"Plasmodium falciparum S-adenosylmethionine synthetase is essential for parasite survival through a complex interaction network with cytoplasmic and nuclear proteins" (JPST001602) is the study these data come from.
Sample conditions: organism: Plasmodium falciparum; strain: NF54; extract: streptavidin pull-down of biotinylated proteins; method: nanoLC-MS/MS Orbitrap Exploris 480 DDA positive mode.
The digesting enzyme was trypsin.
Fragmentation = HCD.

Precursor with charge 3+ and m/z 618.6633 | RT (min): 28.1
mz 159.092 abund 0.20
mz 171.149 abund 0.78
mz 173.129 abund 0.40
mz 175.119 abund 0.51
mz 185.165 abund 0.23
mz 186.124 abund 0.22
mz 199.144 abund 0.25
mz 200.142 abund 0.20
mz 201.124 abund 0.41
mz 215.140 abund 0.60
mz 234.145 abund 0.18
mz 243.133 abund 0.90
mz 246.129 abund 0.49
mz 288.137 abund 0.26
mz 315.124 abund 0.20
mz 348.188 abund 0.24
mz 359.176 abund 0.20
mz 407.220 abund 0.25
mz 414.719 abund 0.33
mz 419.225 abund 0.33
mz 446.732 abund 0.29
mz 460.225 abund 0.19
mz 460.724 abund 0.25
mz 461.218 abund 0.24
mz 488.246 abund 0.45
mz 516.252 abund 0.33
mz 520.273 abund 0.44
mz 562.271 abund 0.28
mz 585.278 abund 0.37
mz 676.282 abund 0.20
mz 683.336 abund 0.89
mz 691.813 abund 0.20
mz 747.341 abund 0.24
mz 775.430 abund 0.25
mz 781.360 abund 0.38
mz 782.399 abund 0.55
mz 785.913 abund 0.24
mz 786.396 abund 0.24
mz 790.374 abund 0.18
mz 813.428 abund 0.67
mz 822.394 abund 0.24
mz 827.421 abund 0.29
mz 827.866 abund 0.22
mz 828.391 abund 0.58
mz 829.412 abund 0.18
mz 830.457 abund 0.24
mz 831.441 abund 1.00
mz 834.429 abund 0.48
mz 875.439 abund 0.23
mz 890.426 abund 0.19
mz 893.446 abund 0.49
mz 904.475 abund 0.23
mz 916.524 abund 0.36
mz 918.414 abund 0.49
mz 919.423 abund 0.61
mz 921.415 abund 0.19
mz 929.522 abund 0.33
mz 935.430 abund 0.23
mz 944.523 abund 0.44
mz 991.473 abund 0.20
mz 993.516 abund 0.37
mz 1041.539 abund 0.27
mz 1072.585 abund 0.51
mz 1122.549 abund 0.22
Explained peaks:
234.15: y2
348.19: y3
419.23: y4
520.27: y5
683.34: y6
782.40: y7
243.13: b2
831.44: b7
944.52: b8
1072.59: b9
893.45: y8-NH3
446.73: y8-H2O²⁺
813.43: b7-H2O
407.22: b7-H2O²⁺
215.14: a2
916.52: a8
Possible peptides:
  LERPFTSIQVYTANSK - 99%
Chemical formula: C83H132N22O26 | Theoretical neutral mass: 1852.9683 Da | Precursor error: -0.1 ppm | Bond coverage: 9 of 15 | Neutral mass: 1852.968 Da